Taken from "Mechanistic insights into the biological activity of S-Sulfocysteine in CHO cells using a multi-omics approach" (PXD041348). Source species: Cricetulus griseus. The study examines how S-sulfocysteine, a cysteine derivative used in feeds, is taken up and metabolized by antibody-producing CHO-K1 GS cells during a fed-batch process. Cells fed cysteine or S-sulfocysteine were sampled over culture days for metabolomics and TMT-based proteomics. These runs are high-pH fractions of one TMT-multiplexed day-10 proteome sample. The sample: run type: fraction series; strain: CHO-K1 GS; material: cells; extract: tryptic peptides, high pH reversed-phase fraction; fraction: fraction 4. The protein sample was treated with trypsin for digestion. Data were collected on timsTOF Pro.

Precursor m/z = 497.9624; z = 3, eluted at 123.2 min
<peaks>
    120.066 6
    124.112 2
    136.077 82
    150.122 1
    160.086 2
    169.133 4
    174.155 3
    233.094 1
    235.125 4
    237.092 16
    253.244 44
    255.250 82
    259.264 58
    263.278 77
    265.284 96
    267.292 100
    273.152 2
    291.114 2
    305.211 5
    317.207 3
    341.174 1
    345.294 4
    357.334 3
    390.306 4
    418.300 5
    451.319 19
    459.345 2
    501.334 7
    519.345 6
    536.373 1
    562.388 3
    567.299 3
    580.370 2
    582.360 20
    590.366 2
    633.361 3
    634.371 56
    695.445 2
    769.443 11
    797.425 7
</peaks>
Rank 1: (tmtpro)-LTDYLMK(tmtpro) - firm, 99%
Chemical formula: C56[13C]14H116N10[15N]4O18S; Theoretical neutral mass: 1490.8664 Da; Explained intensity: 27%; Cleavages seen: 6 of 6; Measured neutral mass: 1490.865 Da; Peptide ends: one end was not made by the enzyme; Residues the ladder does not order: none
Annotated peaks: Imm-Y at 136.077; b(3) at 634.371; y(2) at 582.360; y(1) at 451.319; b(2)-H2O at 501.334; b(2) at 519.345; tag ion at 305.211; b(1) at 418.300; a(1) at 390.306; y(3) at 695.445